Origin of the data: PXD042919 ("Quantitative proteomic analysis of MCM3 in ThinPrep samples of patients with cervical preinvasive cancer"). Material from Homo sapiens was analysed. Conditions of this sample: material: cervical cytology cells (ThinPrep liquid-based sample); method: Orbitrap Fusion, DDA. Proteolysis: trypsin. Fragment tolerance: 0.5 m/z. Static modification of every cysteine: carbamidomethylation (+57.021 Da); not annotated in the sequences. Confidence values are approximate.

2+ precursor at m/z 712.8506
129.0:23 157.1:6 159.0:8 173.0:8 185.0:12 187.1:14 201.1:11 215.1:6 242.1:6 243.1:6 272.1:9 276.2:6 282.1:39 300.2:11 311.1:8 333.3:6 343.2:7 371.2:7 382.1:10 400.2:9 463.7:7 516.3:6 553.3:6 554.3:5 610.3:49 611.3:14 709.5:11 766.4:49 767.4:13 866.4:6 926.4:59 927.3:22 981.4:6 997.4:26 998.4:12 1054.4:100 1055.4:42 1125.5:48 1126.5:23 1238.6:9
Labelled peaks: 276.2 [y2 +SR[Methyl]], 333.3 [y3 +G], 553.3 [y5 +GY], 610.3 [y6 +G], 709.5 [y7 +V], 766.4 [y8 +G], 926.4 [y9 +C], 463.7 [y9^2], 997.4 [y10 +A], 1054.4 [y11 +G], 1125.5 [y12 +A], 1238.6 [y13 +L], 187.1 [b2 +VS], 300.2 [b3 +L], 371.2 [b4 +A], 282.1 [b3-18], 159.0 [a2], 272.1 [a3], 343.2 [a4], 400.2 [a5], 611.3 [y6 M+1], 767.4 [y8 M+1], 927.3 [y9 M+1], 998.4 [y10 M+1], 1055.4 [y11 M+1], 1126.5 [y12 M+1]
Best hit: VSLAGACGVGGYGSR[Methyl] - fairly high, 85%
Modifications: methylation on R15 | Formula: C59H97N19O20S | Mass error: -0.8 ppm | Share of listed intensity explained: 84% | Bond coverage: 11 of 14 | Protein: Keratin, type II cytoskeletal 5 (KRT5, P13647) | Location: 49-63 | Measured neutral mass: 1423.687 Da | Order not shown by the fragments: V1-S2, G11-Y12, S14-R15